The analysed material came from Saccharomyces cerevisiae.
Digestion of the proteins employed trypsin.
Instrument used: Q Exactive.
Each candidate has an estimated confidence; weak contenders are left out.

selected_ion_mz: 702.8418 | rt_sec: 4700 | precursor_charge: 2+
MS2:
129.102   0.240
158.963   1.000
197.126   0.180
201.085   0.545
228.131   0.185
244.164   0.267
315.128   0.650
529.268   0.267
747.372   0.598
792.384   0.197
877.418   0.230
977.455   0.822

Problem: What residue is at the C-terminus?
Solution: K, lysine.

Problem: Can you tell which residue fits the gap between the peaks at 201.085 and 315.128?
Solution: Measured gap 114.043 versus residue mass 114.043: a match to asparagine (N).

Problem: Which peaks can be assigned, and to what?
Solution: 977.455 (y9), 315.128 (b3), 747.372 (y7), 201.085 (b2), 244.164 (y2), 529.268 (y5), 129.102 (y1-H2O), 228.131 (internal NL)

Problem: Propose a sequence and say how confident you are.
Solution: {"AENLTEAFGNNPK": 0.99}

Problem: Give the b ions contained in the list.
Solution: b2 and b3.

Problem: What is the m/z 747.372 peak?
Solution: The peak at m/z 747.372 is y7: the last 7 residues (AFGNNPK), charge 1+.

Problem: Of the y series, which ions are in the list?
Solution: y2, y5, y7 and y9.